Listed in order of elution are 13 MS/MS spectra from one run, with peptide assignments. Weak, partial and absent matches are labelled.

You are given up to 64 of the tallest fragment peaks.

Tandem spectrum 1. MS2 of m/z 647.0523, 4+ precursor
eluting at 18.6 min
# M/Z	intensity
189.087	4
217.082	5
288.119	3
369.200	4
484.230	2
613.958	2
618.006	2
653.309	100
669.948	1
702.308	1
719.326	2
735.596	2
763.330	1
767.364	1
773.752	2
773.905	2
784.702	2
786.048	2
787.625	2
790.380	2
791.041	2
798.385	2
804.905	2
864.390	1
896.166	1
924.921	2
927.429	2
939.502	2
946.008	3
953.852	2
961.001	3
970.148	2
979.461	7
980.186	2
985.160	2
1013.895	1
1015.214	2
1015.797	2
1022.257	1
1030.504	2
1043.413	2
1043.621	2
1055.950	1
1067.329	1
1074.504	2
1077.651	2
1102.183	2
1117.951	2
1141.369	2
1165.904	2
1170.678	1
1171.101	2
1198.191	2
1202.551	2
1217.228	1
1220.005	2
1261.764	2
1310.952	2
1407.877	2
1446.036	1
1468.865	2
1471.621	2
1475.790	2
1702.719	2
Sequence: SEALSIHHDQAGHQFETNVDGHR
Probability: 0.90
Molecular formula: C108H161N37O38; Measured neutral mass: 2584.180 Da
Peak assignments: 189.087 a2; 217.082 b2; 288.119 b3; 369.200 y3; 484.230 y4; 790.380 y21+++; 798.385 y7; 927.429 y8; 1074.504 y9; 1202.551 y10

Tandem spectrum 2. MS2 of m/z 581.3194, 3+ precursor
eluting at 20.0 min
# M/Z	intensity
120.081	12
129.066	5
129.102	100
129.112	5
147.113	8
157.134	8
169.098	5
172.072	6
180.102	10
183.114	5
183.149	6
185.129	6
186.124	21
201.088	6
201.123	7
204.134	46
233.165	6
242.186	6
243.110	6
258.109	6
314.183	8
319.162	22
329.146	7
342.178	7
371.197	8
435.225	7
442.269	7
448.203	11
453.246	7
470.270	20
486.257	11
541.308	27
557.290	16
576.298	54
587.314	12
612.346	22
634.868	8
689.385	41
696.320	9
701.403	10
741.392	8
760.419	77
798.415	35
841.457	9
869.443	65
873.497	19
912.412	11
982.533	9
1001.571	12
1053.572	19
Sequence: KAGNVAAEGAIALKEDGK
Probability: 0.99
Molecular formula: C74H128N22O26; Measured neutral mass: 1740.936 Da
Peak assignments: 129.066 int(AG); 129.102 y1-H2O; 147.113 y1; 157.134 int(AI-CO); 172.072 int(GN); 183.114 b2-NH3; 185.129 int(AI); 186.124 y2-H2O; 201.088 int(AE); 204.134 y2; 242.186 int(LK); 243.110 int(AGN); 258.109 int(AEG); 319.162 y3; 329.146 int(AAEG); 342.178 int(AGNV); 371.197 b4; 435.225 b10++; 442.269 int(ALKE); 448.203 y4; 453.246 b5-NH3; 470.270 b5; 486.257 int(LKED); 541.308 b6; 557.290 y11-NH3++; 576.298 y5; 612.346 b7; 689.385 y6; 741.392 b8; 760.419 y7; 798.415 b9; 841.457 a10; 869.443 b10; 873.497 y8; 982.533 b11; 1001.571 y10; 1053.572 b12

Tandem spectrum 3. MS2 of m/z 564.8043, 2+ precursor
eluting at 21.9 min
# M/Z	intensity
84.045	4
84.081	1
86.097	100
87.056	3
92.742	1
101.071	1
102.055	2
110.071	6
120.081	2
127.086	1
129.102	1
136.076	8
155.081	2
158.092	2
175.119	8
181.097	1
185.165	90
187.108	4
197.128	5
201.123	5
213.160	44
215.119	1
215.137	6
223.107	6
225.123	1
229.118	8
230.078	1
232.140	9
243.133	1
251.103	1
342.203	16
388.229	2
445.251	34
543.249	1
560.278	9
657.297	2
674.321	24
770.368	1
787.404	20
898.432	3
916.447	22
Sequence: IVELNDGGVGR
Probability: 0.65
Other possibilities: IVEINDGGVGR 0.35
Measured neutral mass: 1127.594 Da
Peak assignments (top candidate): 84.045 immonium E-H2O; 86.097 immonium L/I; 87.056 immonium N; 102.055 immonium E; 158.092 y1-NH3; 175.119 y1; 185.165 a2; 201.123 int(VE-CO); 213.160 b2; 215.137 int(EL-CO); 225.123 int(EL-H2O); 229.118 int(VE); 230.078 int(ND); 232.140 y2; 243.133 int(EL); 342.203 b3; 388.229 y4; 445.251 y5; 543.249 y6-NH3; 560.278 y6; 657.297 y7-NH3; 674.321 y7; 787.404 y8; 898.432 y9-H2O; 916.447 y9

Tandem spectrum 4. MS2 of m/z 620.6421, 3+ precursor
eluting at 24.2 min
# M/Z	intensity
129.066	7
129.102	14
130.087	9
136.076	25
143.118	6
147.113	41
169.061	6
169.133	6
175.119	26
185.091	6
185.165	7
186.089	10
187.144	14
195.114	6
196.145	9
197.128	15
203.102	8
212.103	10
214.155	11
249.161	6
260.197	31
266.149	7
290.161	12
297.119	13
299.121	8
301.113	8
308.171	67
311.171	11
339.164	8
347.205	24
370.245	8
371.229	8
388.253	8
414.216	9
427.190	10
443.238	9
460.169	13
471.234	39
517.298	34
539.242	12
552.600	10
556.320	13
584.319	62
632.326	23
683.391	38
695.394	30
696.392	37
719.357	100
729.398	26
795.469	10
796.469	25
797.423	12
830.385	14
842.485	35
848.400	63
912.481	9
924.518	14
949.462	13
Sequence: GLHYLVNNTESDEQLK
Probability: 0.99
Molecular formula: C80H126N22O29; Measured neutral mass: 1858.904 Da
Peak assignments: 129.102 y1-H2O; 130.087 y1-NH3; 136.076 immonium Y; 143.118 a2; 147.113 y1; 260.197 y2; 290.161 b3-H2O; 308.171 b3; 370.245 y3-H2O; 371.229 y3-NH3; 388.253 y3; 414.216 int(LHY); 443.238 a4; 460.169 int(SDEQ); 471.234 b4; 517.298 y4; 556.320 a5; 584.319 b5; 632.326 y5; 683.391 b6; 719.357 y6; 797.423 b7; 830.385 y7-H2O; 848.400 y7

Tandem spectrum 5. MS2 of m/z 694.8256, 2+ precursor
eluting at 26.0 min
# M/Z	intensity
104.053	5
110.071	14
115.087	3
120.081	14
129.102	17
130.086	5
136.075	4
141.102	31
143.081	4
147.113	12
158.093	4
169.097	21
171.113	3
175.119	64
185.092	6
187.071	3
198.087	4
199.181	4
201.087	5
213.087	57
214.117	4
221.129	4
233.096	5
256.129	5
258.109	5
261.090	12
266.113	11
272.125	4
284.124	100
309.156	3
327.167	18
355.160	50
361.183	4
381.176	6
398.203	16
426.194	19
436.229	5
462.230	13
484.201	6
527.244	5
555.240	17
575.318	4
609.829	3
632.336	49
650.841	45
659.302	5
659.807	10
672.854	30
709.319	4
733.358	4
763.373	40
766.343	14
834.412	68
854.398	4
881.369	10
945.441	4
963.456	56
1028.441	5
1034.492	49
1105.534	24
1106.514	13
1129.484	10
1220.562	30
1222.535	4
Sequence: APDAAEAMGITADR
Probability: 0.99
Molecular formula: C56H93N17O22S; Measured neutral mass: 1387.637 Da
Peak assignments: 104.053 immonium M; 115.087 int(AA-CO); 141.102 a2; 143.081 int(AA); 158.093 y1-NH3; 169.097 b2; 171.113 int(GI); 175.119 y1; 185.092 int(PD-CO); 187.071 int(DA); 201.087 int(AE); 213.087 int(PD); 256.129 a3; 258.109 int(DAA); 266.113 b3-H2O; 272.125 int(AAE); 284.124 b3; 327.167 a4; 355.160 b4; 361.183 y3; 398.203 a5; 426.194 b5; 462.230 y4; 484.201 int(PDAAE); 527.244 a6; 555.240 b6; 575.318 y5; 632.336 y6; 659.302 y13++; 763.373 y7; 834.412 y8; 945.441 y9-H2O; 963.456 y9; 1034.492 y10; 1105.534 y11; 1220.562 y12

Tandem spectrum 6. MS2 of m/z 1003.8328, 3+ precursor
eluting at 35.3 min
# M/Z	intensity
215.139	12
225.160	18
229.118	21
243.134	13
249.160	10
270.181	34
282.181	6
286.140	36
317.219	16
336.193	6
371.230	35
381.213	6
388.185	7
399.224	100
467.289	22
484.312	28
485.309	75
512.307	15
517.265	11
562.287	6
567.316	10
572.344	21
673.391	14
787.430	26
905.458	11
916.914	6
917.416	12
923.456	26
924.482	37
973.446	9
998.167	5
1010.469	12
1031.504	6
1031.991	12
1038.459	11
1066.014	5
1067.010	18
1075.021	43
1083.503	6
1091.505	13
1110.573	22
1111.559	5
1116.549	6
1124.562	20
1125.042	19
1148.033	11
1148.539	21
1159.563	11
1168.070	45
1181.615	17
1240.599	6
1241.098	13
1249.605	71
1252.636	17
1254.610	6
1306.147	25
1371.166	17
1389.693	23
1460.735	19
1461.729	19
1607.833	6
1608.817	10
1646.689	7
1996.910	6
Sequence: LGVEIYSVSTDTHFAHAAWHNTSPAIGK
Probability: 0.99
Molecular formula: C136H201N37O41; Measured neutral mass: 3008.477 Da
Peak assignments: 215.139 int(EI-CO); 229.118 int(VE); 243.134 int(EI); 270.181 b3; 282.181 int(PAI); 286.140 int(GVE); 317.219 y3; 371.230 y4-NH3; 381.213 b4-H2O; 399.224 b4; 484.312 a5; 485.309 y5; 512.307 b5; 572.344 y6; 673.391 y7; 787.430 y8; 923.456 y17++; 924.482 y9; 998.167 prec-NH3+++; 1031.504 y19++; 1066.014 y20-H2O++; 1075.021 y20++; 1110.573 y10; 1124.562 y21++; 1159.563 y22-NH3++; 1168.070 y22++; 1181.615 y11; 1240.599 y23-H2O++; 1241.098 y23-NH3++; 1249.605 y23++; 1252.636 y12; 1306.147 y24++; 1389.693 y13; 1460.735 y14; 1461.729 y14 iso1; 1607.833 y15

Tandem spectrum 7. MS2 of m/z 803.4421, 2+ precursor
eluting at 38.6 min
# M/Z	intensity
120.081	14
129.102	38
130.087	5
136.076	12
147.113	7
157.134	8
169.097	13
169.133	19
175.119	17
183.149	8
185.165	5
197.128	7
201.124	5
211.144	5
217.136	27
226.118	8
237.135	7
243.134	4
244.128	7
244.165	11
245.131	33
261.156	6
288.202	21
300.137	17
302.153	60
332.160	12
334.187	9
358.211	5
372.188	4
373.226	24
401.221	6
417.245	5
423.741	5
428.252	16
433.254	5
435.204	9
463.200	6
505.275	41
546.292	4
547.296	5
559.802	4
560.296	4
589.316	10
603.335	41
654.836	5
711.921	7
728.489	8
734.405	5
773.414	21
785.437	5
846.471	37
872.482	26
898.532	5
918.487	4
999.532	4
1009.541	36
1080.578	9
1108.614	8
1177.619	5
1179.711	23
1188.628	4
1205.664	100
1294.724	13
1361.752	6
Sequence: LMGVPVHVNIEEIR
Probability: 0.99
Molecular formula: C71H120N20O20S; Measured neutral mass: 1604.870 Da
Peak assignments: 169.133 int(VP-CO); 175.119 y1; 197.128 int(VP); 217.136 a2; 237.135 int(VH); 243.134 int(IE); 245.131 b2; 288.202 y2; 302.153 b3; 334.187 int(PVH); 373.226 a4; 401.221 b4; 417.245 y3; 433.254 int(VPVH); 505.275 y8++; 546.292 y4; 547.296 int(PVHVN); 603.335 y10++; 734.405 b7; 773.414 y6; 872.482 y7; 1009.541 y8; 1108.614 y9; 1188.628 y10-NH3; 1205.664 y10; 1361.752 y12

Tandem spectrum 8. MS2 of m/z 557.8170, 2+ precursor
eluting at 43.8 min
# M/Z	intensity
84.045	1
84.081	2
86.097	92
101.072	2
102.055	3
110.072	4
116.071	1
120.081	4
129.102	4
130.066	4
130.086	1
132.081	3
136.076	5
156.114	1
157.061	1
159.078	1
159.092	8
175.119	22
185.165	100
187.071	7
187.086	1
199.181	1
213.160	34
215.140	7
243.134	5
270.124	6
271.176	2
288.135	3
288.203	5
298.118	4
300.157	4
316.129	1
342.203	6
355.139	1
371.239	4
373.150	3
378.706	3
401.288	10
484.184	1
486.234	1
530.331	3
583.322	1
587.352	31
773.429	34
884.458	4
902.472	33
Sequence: VIEWGELIR
Probability: 0.99
Molecular formula: C52H83N13O14; Measured neutral mass: 1113.619 Da
Peak assignments: 84.045 immonium E-H2O; 86.097 immonium L/I; 102.055 immonium E; 159.078 int(GE-CO); 159.092 immonium W; 175.119 y1; 185.165 a2; 187.071 int(GE); 213.160 b2; 215.140 int(IE-CO); 243.134 int(IE); 271.176 y2-NH3; 288.135 int(EW-CO); 288.203 y2; 298.118 int(EW-H2O); 300.157 int(GEL); 316.129 int(EW); 342.203 b3; 355.139 int(EWG-H2O); 373.150 int(EWG); 378.706 y6-NH3++; 401.288 y3; 486.234 int(IEWG); 530.331 y4; 587.352 y5; 773.429 y6; 884.458 y7-H2O; 902.472 y7

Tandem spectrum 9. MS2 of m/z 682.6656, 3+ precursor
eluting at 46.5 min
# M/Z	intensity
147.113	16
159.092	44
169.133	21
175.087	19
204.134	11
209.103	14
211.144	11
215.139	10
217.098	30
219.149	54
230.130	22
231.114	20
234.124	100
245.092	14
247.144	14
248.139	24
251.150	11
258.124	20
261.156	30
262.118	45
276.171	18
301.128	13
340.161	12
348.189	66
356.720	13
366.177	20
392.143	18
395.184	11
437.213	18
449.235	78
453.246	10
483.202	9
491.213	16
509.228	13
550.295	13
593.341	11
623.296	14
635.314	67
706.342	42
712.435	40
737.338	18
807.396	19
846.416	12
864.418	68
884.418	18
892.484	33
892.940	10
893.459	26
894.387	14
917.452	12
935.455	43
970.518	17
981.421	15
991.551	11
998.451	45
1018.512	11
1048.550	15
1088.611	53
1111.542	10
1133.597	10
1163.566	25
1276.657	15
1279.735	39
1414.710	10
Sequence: NFNWAHLDIAGTAWTSGGK
Probability: 0.99
Molecular formula: C93H132N26O27; Measured neutral mass: 2044.975 Da
Peak assignments: 147.113 y1; 159.092 immonium W; 204.134 y2; 209.103 int(AH); 230.130 int(WA-CO); 234.124 a2; 245.092 b2-NH3; 251.150 int(HL); 258.124 int(WA); 261.156 y3; 262.118 b2; 301.128 int(NW); 348.189 y4; 366.177 int(HLD); 395.184 int(WAH); 437.213 int(AHLD); 449.235 y5; 491.213 b8-NH3++; 509.228 int(NWAH); 635.314 y6; 706.342 y7; 807.396 y8; 846.416 y9-H2O; 864.418 y9; 884.418 b16-H2O++; 892.940 y17++; 917.452 y10-H2O; 935.455 y10; 981.421 b8-NH3; 998.451 b8; 1048.550 y11; 1111.542 b9; 1163.566 y12; 1276.657 y13
Likely interfering peptide: QFPVGEIYALAR (2+, m/z 682.37): 593.341 y5; 892.484 y8; 991.551 y9; 1088.611 y10

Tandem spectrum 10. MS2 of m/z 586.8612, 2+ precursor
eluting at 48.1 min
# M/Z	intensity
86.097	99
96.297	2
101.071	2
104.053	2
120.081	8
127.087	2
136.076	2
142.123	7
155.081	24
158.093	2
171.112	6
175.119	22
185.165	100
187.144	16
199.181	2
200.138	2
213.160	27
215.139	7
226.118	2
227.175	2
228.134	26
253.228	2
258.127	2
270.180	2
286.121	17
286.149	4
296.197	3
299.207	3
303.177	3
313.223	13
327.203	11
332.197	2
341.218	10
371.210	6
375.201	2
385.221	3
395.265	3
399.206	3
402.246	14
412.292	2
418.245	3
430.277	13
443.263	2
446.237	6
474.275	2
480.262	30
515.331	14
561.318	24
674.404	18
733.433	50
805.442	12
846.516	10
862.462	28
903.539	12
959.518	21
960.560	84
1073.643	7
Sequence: VLGGLFAIVQR
Probability: 0.99
Molecular formula: C55H93N15O13; Measured neutral mass: 1171.708 Da
Peak assignments: 86.097 immonium L/I; 101.071 immonium Q; 120.081 immonium F; 158.093 y1-NH3; 171.112 int(LG); 175.119 y1; 185.165 a2; 200.138 int(VQ-CO); 213.160 b2; 228.134 int(VQ); 270.180 b3; 286.149 y2-NH3; 299.207 a4; 303.177 y2; 327.203 b4; 332.197 int(LFA); 341.218 int(IVQ); 375.201 int(GGLF); 385.221 y3-NH3; 402.246 y3; 515.331 y4; 733.433 y6; 846.516 y7; 903.539 y8; 960.560 y9; 1073.643 y10
Likely interfering peptide: ITPGMLMAALR (2+, m/z 587.33): 215.139 b2; 430.277 y4; 561.318 y5; 674.404 y6; 805.442 y7; 862.462 y8; 959.518 y9

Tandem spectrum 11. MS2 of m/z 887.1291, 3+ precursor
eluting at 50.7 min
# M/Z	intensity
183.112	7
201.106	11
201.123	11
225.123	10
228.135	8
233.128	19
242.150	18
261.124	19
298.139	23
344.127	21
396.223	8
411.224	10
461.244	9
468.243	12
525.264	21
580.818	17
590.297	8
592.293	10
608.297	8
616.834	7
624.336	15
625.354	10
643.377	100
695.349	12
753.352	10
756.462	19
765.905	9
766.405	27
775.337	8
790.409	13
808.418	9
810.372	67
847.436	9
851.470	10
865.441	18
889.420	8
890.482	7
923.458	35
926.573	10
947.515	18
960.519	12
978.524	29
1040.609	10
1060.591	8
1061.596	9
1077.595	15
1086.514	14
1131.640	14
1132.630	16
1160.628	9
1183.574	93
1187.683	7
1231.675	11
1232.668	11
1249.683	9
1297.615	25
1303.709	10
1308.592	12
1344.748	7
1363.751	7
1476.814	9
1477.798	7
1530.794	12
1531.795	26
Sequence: ELVEHSIGLVTALNPYIGYENATR
Probability: 0.99
Molecular formula: C119H187N31O38; Measured neutral mass: 2658.365 Da
Peak assignments: 183.112 int(SI-H2O); 201.123 int(SI); 225.123 b2-H2O; 228.135 int(LN); 233.128 int(PY-CO); 261.124 int(PY); 396.223 int(ALNP); 461.244 y4; 580.818 b11-H2O++; 590.297 y5; 592.293 y10++; 608.297 b5; 625.354 b12++; 753.352 y6; 790.409 b7-H2O; 808.418 b7; 810.372 y7; 847.436 b8-H2O; 865.441 b8; 923.458 y8; 960.519 b9-H2O; 978.524 b9; 1077.595 b10; 1086.514 y9; 1160.628 b11-H2O; 1183.574 y10; 1231.675 b12-H2O; 1232.668 b12-H2O iso1; 1249.683 b12; 1297.615 y11; 1344.748 b13-H2O; 1476.814 b14
Likely interfering peptide: LQPMDFNGIIPGLQTK (2+, m/z 886.47): 242.150 b2; 643.377 y6; 756.462 y7; 1040.609 y10; 1187.683 y11; 1530.794 y14

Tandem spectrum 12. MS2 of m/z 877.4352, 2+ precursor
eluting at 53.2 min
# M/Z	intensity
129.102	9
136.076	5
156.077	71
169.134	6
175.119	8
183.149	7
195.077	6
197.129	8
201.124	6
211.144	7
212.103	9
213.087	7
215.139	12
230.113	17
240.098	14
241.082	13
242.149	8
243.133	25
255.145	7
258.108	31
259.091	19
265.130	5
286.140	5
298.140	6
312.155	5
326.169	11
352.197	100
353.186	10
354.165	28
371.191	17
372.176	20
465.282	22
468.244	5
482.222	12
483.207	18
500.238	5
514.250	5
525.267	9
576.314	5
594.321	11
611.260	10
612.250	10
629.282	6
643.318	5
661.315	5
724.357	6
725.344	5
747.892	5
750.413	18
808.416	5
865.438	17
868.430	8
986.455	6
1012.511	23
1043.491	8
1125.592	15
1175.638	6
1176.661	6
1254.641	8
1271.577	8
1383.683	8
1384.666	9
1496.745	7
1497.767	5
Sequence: QELEELFDGVELPVH
Probability: 0.99
Molecular formula: C79H120N18O27; Measured neutral mass: 1752.856 Da
Peak assignments: 156.077 y1; 169.134 int(PV-CO); 183.149 int(LP-CO); 197.129 int(PV); 211.144 int(LP); 215.139 int(EL-CO); 230.113 a2; 240.098 b2-H2O; 241.082 b2-NH3; 243.133 int(EL); 255.145 y2; 258.108 b2; 259.091 int(EE); 286.140 int(GVE); 352.197 y3; 353.186 b3-H2O; 354.165 b3-NH3; 371.191 b3; 372.176 int(ELE); 465.282 y4; 482.222 b4-H2O; 483.207 b4-NH3; 500.238 b4; 576.314 y5-H2O; 594.321 y5; 611.260 b5-H2O; 612.250 b5-NH3; 629.282 b5; 724.357 b6-H2O; 725.344 b6-NH3; 750.413 y7; 865.438 y8; 868.430 prec-H2O++; 986.455 b8-H2O; 1012.511 y9; 1125.592 y10; 1254.641 y11; 1271.577 b11-H2O; 1383.683 y12; 1384.666 b12-H2O; 1496.745 y13

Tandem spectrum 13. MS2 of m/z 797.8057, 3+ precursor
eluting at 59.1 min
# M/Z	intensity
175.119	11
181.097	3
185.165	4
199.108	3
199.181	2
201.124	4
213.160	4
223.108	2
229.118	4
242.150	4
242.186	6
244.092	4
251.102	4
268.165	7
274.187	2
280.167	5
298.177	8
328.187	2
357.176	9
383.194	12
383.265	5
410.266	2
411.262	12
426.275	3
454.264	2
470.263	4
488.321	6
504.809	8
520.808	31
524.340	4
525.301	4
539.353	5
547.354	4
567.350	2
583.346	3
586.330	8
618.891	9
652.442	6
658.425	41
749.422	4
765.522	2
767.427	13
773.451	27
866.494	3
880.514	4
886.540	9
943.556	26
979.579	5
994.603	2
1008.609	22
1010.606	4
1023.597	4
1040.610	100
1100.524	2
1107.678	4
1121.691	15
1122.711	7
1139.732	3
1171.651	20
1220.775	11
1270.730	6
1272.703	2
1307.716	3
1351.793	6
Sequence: IKPTVILQDLVMPGLDGLTLVR
Probability: 0.99
Molecular formula: C109H191N27O30S; Measured neutral mass: 2390.395 Da
Peak assignments: 175.119 y1; 181.097 int(PT-H2O); 185.165 int(VI-CO); 199.108 int(PT); 201.124 int(TV); 213.160 int(VI); 229.118 int(DL); 242.150 int(LQ); 242.186 b2; 244.092 int(QD); 268.165 int(PGL); 274.187 y2; 280.167 int(PTV-H2O); 298.177 int(PTV); 328.187 int(DLV); 357.176 int(LQD); 383.194 int(PGLD); 383.265 b7++; 411.262 int(PTVI); 470.263 int(ILQD); 488.321 y4; 504.809 b9++; 520.808 y10++; 524.340 int(PTVIL); 539.353 b5; 586.330 y11++; 652.442 b6; 658.425 y6; 765.522 b7; 773.451 y7; 886.540 y8; 943.556 y9; 1008.609 b9; 1040.610 y10; 1121.691 b10; 1171.651 y11; 1270.730 y12; 1351.793 b12

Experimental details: Proteolysis: trypsin. The data come from Q Exactive.